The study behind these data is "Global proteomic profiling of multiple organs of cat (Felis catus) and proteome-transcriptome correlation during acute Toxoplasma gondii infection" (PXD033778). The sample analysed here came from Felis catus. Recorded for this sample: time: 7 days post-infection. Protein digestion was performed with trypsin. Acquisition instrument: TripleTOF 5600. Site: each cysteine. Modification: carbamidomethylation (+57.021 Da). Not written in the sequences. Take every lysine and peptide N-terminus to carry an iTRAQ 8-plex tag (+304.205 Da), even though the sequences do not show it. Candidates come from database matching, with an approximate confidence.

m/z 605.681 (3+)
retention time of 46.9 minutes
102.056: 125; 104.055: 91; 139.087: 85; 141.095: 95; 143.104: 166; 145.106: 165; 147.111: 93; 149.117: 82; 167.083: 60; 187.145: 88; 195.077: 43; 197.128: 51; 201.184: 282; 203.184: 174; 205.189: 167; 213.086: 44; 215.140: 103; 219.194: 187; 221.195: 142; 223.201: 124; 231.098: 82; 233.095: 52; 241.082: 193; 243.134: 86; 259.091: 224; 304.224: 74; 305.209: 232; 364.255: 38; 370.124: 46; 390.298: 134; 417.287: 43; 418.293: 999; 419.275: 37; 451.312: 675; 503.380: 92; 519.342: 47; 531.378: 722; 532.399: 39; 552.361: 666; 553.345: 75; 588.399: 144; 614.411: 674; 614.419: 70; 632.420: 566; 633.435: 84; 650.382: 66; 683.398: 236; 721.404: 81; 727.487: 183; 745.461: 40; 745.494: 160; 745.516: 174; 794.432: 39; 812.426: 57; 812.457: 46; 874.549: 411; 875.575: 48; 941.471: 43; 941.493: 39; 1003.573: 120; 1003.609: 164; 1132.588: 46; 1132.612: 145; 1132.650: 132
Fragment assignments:
- immonium M, 104.06
- EE-CO internal, 231.10
- MT internal, 233.10
- EE-H2O internal, 241.08
- LE internal, 243.13
- EE internal, 259.09
- whole tag, 305.21
- a1, 390.30
- b1, 418.29
- y1, 451.31
- a2, 503.38
- b2, 531.38
- y2, 552.36
- b3-H2O, 614.42
- b3, 632.42
- y3, 683.40
- b4-H2O, 727.49
- b4, 745.52
- y4-H2O, 794.43
- y4, 812.46
- b5, 874.55
- y5, 941.49
- b6, 1003.61
- b7, 1132.65
Top hit: LITLEEEMTK
How sure: high, 99%
Other possibilities: n/a
Formula: C66[13C]14H139N17[15N]2O25S
Monoisotopic mass: 1814.0321 Da
Species: Felis catus
Precursor neutral mass: 1814.021 Da
Order not fixed by the main ion series: none